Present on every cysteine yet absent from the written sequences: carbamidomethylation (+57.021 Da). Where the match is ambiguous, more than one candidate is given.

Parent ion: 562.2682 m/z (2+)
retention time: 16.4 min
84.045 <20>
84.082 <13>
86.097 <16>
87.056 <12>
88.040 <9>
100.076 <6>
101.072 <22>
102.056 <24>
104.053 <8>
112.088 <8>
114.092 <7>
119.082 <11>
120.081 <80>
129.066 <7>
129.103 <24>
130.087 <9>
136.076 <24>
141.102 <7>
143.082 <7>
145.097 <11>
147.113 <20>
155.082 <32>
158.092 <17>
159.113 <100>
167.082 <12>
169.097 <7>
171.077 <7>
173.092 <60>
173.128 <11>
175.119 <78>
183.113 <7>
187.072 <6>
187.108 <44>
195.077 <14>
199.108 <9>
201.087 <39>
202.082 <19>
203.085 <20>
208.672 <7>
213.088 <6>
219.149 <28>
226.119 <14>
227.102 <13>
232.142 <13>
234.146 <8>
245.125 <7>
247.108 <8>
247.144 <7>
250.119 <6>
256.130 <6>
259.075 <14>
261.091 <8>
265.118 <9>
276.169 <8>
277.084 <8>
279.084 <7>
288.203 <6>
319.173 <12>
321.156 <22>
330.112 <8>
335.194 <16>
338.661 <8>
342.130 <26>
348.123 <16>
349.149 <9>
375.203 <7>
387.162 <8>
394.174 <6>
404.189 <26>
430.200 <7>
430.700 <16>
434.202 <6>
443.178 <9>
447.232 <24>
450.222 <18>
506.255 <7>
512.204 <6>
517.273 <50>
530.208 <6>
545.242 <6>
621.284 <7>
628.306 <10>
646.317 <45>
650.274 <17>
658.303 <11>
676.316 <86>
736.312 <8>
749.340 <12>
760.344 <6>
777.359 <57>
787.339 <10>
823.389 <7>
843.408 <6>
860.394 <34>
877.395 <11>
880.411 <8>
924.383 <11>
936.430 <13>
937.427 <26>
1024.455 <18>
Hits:
- VSGGFPEDTSK [secure, 99%]
Calculated monoisotopic mass: 1122.5193 Da
Precursor mass error: +2.2 ppm
Share of listed intensity explained: 37%
Cleavages seen: 9 of 10
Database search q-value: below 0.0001
From protein: Syntaxin-7 (STX7, A0ABI7XL53)
Location: 155-165
Protein's organism: Felis catus
Measured neutral mass: 1122.522 Da
Order not shown by the fragments: P6-E7
Fragment matches: 84.045 immonium E-H2O; 84.082 immonium K-NH3; 88.040 immonium D; 102.056 immonium E; 120.081 immonium F; 129.103 y1-H2O; 130.087 y1-NH3; 147.113 y1; 159.113 a2; 169.097 b2-H2O; 187.108 b2; 202.082 internal-SGG; 226.119 b3-H2O; 234.146 y2; 335.194 y3; 338.661 y6 2+; 342.130 internal-PED; 349.149 internal-SGGF; 443.178 internal-PEDT; 450.222 y4; 530.208 internal-PEDTS; 658.303 y6-H2O; 676.316 y6; 823.389 y7; 880.411 y8; 937.427 y9; 1024.455 y10

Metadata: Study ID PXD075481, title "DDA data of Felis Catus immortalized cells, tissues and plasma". The sample analysed here came from Felis catus. Experimental condition: material: brain tissue; health: healthy. The protease here was trypsin. Tandem mass spectra were obtained on Q Exactive HF by means of HCD fragmentation.